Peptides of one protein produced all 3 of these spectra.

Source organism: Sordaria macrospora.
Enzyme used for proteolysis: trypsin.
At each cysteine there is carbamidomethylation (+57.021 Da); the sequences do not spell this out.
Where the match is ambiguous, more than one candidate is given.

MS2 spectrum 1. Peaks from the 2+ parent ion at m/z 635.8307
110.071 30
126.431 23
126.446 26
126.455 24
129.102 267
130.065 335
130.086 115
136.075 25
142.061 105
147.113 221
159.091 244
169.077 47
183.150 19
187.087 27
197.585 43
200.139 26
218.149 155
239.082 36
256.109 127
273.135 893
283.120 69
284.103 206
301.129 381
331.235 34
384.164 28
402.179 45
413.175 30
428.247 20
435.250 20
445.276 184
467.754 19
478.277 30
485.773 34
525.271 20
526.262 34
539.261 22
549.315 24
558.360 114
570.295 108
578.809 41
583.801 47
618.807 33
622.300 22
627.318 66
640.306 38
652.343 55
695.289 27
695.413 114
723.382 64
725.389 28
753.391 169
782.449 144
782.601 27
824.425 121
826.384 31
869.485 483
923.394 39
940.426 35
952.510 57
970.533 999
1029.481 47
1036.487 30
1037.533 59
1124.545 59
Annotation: y1 +K = 147.113, y2 +A = 218.149, y3 +L = 331.235, y4 +N = 445.276, y5 +L = 558.360, y6 +H = 695.413, y7 +S = 782.449, y8 +S = 869.485, y8²⁺ = 435.250, y9 +T = 970.533, y9²⁺ = 485.773, y10²⁺ +W = 578.809, b2 +NW = 301.129, b3 +T = 402.179, b7 = 826.384, b8 +N = 940.426, b10 +LA = 1124.545, y1-H2O = 129.102, y1-NH3 = 130.086, y2-H2O = 200.139, y4-NH3 = 428.247, y9-H2O = 952.510, y10-NH3²⁺ = 570.295, b2-H2O = 283.120, b2-NH3 = 284.103, b3-H2O = 384.164, b6-H2O = 695.289, b8-NH3 = 923.394, b9-NH3 = 1036.487, a2 = 273.135, parent-NH3²⁺ = 627.318, internal TSSH = 413.175, internal HLNL = 478.277, imm(H) = 110.071, imm(W) = 159.091
Candidates, best first:
  NWTSSHLNLAK (0.99)

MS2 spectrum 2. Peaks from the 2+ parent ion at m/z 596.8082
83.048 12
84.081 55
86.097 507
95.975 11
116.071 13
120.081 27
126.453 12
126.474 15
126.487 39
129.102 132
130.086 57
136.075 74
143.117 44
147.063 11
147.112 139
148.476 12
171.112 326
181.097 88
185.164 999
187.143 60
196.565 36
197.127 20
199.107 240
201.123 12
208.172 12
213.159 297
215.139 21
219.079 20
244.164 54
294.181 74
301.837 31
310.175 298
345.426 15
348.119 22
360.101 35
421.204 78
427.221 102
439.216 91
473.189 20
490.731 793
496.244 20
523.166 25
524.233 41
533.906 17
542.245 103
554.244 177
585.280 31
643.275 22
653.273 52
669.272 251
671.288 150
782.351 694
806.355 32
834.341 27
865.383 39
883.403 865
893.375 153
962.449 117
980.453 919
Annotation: y1 +K = 147.112, y2 +Y = 310.175, y3 +E = 439.216, y4 +D = 554.244, y5 +D = 669.272, y6 +L = 782.351, y7 +T = 883.403, y8 +P = 980.453, y8²⁺ = 490.731, b2 +VL = 213.159, y1-H2O = 129.102, y1-NH3 = 130.086, y3-H2O = 421.204, y7-H2O = 865.383, y8-H2O = 962.449, a2 = 185.164, internal PT-CO = 171.112, internal PT-H2O = 181.097, internal TL-CO = 187.143, internal TL-H2O = 197.127, internal PT = 199.107, internal TL = 215.139, internal DDE = 360.101, internal PTLD = 427.221, internal LDDE = 473.189, internal DDEY = 523.166, internal PTLDD = 542.245, internal PTLDDE = 671.288, imm(K-NH3) = 84.081, imm(L/I) = 86.097, imm(Y) = 136.075
Candidates, best first:
  VLPTLDDEYK (0.99)

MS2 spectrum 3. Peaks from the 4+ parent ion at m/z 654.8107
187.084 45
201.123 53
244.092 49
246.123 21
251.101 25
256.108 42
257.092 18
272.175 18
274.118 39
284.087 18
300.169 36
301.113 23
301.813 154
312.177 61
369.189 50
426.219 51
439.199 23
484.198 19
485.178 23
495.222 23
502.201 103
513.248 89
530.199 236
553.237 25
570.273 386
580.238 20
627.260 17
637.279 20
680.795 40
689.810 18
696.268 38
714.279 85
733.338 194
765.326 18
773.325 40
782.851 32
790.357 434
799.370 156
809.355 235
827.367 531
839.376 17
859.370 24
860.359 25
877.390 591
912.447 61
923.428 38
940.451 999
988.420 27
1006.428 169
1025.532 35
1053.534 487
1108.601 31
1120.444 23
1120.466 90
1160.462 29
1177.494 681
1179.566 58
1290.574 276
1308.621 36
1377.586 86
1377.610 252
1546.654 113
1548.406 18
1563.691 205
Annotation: y2 +HR = 312.177, y3 +N = 426.219, y4 +S = 513.248, y5 +G = 570.273, y6 +Y = 733.338, y7 +G = 790.357, y8 +S = 877.390, y8²⁺ = 439.199, y9 +E = 1006.428, y10 +N = 1120.466, y11 +G = 1177.494, y12 +L = 1290.574, y13 +S = 1377.610, y14 +W = 1563.691, b4 = 530.199, b6 +PS = 714.279, b7 +I = 827.367, b8 +I = 940.451, b9 +I = 1053.534, y7-NH3 = 773.325, y8-NH3 = 860.359, y9-H2O = 988.420, y11-NH3 = 1160.462, y12-NH3²⁺ = 637.279, y13-NH3²⁺ = 680.795, y14-NH3 = 1546.654, b4-NH3²⁺ = 257.092, b6-H2O = 696.268, b7-H2O = 809.355, b8-NH3 = 923.428, a2 = 251.101, a4 = 502.201, a7 = 799.370, a9 = 1025.532, internal SI = 201.123, internal NE = 244.092, internal WS-CO = 246.123, internal WS-H2O = 256.108, internal IW-CO = 272.175, internal WS = 274.118, internal IW = 300.169, internal GNE = 301.113
Candidates, best first:
  DYNHPSIIIWSLGNESGYGSNHR (0.99)

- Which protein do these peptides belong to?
  beta-galactosidase (SMACR_06980, A0A8S8ZLJ7).

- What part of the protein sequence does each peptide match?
  VLPTLDDEYK (230-239), DYNHPSIIIWSLGNESGYGSNHR (435-457), NWTSSHLNLAK (792-802).

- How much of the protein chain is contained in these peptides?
  4% (44 of 1024 residues).